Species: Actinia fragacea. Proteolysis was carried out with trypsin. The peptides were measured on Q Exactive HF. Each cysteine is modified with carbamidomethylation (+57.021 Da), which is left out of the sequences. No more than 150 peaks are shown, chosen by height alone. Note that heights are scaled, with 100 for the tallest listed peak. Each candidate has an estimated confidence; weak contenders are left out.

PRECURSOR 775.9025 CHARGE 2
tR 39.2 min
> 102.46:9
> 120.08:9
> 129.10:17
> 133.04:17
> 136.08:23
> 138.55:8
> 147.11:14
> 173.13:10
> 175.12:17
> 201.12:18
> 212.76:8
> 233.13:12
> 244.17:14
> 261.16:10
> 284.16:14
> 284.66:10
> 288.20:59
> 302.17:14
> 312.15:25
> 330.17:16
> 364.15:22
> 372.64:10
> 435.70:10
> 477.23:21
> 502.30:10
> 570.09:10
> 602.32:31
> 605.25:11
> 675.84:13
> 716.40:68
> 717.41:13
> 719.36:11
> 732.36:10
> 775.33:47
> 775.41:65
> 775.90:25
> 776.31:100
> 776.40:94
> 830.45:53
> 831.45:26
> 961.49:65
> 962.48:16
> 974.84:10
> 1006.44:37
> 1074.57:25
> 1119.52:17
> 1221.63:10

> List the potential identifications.
LSEFLMNPTTNKR - 0.99

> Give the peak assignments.
120.08 (F immonium), 173.13 (a2), 175.12 (y1), 201.12 (b2), 261.16 (int. FL), 302.17 (a3), 312.15 (b3-H2O), 330.17 (b3), 364.15 (int. SEF), 477.23 (b4), 602.32 (y5-NH3), 675.84 (y11 2+), 716.40 (y6), 717.41 (y6 M+1), 719.36 (y12 2+), 775.90 (p 2+), 830.45 (y7), 831.45 (y7 M+1), 961.49 (y8), 1074.57 (y9), 1221.63 (y10)

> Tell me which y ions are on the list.
y1, y6, y7, y8, y9, y10, y11 and y12.